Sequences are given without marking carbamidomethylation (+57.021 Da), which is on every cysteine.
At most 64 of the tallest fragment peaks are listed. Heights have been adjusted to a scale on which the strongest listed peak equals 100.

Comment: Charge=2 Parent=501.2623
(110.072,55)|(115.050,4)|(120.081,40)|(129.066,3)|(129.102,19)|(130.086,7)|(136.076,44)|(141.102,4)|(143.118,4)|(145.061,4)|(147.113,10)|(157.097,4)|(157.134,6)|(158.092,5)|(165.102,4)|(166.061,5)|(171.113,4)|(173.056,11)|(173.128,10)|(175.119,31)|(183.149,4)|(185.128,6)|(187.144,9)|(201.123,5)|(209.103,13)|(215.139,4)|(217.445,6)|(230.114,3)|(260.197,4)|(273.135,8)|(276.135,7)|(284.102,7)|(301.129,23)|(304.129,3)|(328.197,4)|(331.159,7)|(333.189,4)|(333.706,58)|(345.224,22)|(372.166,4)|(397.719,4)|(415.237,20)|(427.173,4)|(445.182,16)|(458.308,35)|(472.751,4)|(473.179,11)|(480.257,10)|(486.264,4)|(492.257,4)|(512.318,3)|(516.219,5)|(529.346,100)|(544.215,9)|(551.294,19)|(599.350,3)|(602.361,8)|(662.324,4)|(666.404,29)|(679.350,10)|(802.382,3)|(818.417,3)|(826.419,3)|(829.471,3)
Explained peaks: 175.119 [y1], 345.224 [y3], 458.308 [y4], 529.346 [y5], 666.404 [y6], 333.706 [y6^2+], 829.471 [y7], 415.237 [y7^2+], 472.751 [y8^2+], 173.056 [b2], 473.179 [b4], 544.215 [b5], 158.092 [y1-NH3], 328.197 [y3-NH3], 512.318 [y5-NH3], 145.061 [a2], 445.182 [a4], 516.219 [a5], 492.257 [precursor-H2O^2+], 143.118 [int IG-CO], 157.134 [int AI-CO], 171.113 [int IG], 185.128 [int AI], 209.103 [int HA], 273.135 [int YH-CO], 301.129 [int YH], 372.166 [int YHA], 110.072 [H immonium], 136.076 [Y immonium]
What it could be:
1. GDYHAIGIR	99%
PTMs: none | Elemental formula: C44H68N14O13 | Calculated mass: 1000.5090 Da | Error: +1.0 ppm | Explained intensity: 69% | Backbone bonds with an ion: 7 of 8 | Protein's organism: Phaffia rhodozyma | Precursor neutral mass: 1000.510 Da | Specificity: one end was not made by the enzyme | Residues the ladder does not order: G7-I8

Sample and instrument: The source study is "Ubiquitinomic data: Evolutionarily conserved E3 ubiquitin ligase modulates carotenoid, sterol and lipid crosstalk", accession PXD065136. The analysed material came from Phaffia rhodozyma. Experimental condition: strain: CBS 6938; genotype: wild type; material: cells; time: 12 h culture; extract: K-ε-GG ubiquitin remnant peptide enrichment. Enzyme: trypsin. How were the spectra acquired? On Q Exactive HF-X, using HCD.